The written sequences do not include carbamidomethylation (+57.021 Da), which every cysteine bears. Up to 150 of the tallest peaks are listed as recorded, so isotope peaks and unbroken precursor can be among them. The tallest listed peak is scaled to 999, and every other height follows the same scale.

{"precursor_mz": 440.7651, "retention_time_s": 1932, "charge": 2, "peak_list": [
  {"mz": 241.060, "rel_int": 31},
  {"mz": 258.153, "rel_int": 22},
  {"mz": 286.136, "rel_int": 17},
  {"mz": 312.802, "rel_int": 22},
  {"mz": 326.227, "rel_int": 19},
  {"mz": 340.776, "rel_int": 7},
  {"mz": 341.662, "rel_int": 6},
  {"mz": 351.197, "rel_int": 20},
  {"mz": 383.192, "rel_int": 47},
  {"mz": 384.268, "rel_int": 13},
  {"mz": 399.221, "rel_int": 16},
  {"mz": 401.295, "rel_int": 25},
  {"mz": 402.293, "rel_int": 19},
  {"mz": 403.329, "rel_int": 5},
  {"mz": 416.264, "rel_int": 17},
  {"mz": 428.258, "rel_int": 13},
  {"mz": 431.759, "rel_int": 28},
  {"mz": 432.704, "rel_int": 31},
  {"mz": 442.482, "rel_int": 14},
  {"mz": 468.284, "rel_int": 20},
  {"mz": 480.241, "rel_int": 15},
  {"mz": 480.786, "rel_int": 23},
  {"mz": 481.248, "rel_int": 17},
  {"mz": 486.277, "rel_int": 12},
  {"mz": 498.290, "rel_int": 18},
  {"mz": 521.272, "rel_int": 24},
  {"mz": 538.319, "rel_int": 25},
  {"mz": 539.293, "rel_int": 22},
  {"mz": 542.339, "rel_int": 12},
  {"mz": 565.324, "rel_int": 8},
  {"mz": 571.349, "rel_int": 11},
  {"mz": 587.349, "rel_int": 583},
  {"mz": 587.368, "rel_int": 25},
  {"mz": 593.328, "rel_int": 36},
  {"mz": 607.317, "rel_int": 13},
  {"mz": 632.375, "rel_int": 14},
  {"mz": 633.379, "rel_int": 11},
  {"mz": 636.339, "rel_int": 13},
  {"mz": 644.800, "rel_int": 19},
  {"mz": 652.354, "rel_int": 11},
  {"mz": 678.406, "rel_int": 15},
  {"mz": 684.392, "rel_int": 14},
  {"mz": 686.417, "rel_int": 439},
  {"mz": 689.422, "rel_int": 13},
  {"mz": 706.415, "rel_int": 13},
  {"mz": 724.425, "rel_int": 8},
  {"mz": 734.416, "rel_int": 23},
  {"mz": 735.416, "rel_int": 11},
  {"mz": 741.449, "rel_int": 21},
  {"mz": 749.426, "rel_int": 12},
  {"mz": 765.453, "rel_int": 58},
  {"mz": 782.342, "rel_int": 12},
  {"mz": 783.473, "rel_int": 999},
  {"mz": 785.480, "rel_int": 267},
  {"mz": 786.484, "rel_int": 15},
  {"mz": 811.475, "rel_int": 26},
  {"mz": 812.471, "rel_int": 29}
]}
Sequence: PPVGELLR
Certainty: near certain
Lower-ranked matches: n/a
Modified residues: none | Chemical formula: C40H69N11O11 | Monoisotopic mass: 879.5178 Da | Mass error: -2.4 ppm | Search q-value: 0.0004 | Protein match: Hot dog superfamily protein (CCNA_00216, A0A0H3C5E6) | Position in protein: 80-87 | Organism: Caulobacter vibrioides | Measured neutral mass: 879.516 Da | Termini: one end was not made by the enzyme
Assigned peaks: 351.20 b(4); 383.19 internal PVGE; 384.27 y(3)-17; 399.22 internal VGEL; 401.30 y(3); 431.76 precursor-18^2+; 480.24 b(5); 587.35 y(5); 593.33 b(6); 686.42 y(6); 706.42 b(7); 765.45 y(7)-18; 783.47 y(7)

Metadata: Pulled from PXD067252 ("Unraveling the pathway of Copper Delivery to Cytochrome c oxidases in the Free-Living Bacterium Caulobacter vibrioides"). Organism(s): Caulobacter vibrioides NA1000. Recorded for this sample: strain: NA1000; material: whole cells. Enzyme: trypsin. MS instrument: timsTOF Pro.